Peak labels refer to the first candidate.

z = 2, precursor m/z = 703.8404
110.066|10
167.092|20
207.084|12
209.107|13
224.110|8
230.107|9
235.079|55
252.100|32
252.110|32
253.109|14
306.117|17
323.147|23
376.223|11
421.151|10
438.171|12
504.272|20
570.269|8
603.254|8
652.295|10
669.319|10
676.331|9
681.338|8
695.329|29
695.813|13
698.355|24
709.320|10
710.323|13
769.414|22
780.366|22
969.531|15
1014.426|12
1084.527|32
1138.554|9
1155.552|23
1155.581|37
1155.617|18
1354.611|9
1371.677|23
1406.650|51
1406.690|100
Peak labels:
m/z 376.22: y3 +TQK
m/z 504.27: y4 +Q
m/z 698.36: y5 +H(cam)
m/z 1084.53: y9
m/z 1155.58: y10 +A
m/z 252.11: b2 +NH
m/z 323.15: b3 +A
m/z 438.17: b4 +D
m/z 709.32: b7 +SLA
m/z 681.34: y5-NH3
m/z 1138.55: y10-NH3
m/z 235.08: b2-NH3
m/z 306.12: b3-NH3
m/z 421.15: b4-NH3
m/z 1014.43: b9-NH3
m/z 224.11: a2
m/z 695.33: precursor-NH3^2
Rank 1: NHADSLAH(cam)QTQK [fairly high, 90%]
PTMs: carbamidomethylation on H8
Theoretical neutral mass: 1405.6698 Da
Error: -2.6 ppm
Intensity explained: 43%
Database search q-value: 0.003
Order taken from the database: N1-H2, S5-A7, T10-K12

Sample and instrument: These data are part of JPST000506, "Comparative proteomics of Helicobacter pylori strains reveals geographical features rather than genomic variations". Experimental condition: organism: Helicobacter pylori. Proteolysis: trypsin.